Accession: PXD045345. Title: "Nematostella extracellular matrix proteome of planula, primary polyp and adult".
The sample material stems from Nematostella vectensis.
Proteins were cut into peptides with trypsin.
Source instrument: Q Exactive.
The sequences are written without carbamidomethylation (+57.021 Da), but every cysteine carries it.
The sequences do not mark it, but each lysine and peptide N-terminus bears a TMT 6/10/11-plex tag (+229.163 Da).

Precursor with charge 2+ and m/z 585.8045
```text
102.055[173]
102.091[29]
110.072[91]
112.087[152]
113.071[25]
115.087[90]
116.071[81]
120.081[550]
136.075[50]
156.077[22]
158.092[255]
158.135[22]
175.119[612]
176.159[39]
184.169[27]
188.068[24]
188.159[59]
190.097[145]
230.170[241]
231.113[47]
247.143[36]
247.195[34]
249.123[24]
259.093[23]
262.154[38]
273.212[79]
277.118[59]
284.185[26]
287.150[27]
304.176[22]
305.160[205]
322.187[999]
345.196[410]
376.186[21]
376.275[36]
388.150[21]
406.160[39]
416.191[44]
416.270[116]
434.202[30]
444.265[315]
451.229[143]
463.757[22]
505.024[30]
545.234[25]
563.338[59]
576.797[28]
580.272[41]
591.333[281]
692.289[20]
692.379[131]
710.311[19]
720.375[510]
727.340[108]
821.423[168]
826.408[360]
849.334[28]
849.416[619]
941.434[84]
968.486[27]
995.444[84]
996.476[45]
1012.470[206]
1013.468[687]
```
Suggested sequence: DVFEEFR
Confidence in the match: almost certain
Modifications: only the fixed ones; Formula: C51[13C]4H80N11[15N]O16; Calculated mass: 1169.5920 Da; Error: +2.1 ppm; Intensity explained: 75%; Backbone bonds with an ion: 6 of 6; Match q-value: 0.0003; From protein: oligopeptidase A (NEMVEDRAFT_v1g114762, A7SDW2); Location: 667-673; Observed mass: 1169.594 Da; Residues whose order the peaks leave open: none
Assigned peaks: 175.119 y1; 322.187 y2; 451.229 y3; 580.272 y4; 727.340 y5; 826.408 y6; 345.196 b1; 444.265 b2; 591.333 b3; 720.375 b4; 849.416 b5; 158.092 y1-NH3; 304.176 y2-H2O; 305.160 y2-NH3; 434.202 y3-NH3; 710.311 y5-NH3; 416.270 a2; 563.338 a3; 692.379 a4; 821.423 a5; 576.797 parent-H2O 2+; 247.143 int VF; 249.123 int FE-CO; 259.093 int EE; 277.118 int FE; 376.186 int VFE; 388.150 int FEE-H2O; 406.160 int FEE; 102.055 imm E; 112.087 imm R-NH3; 120.081 imm F; 230.170 intact tag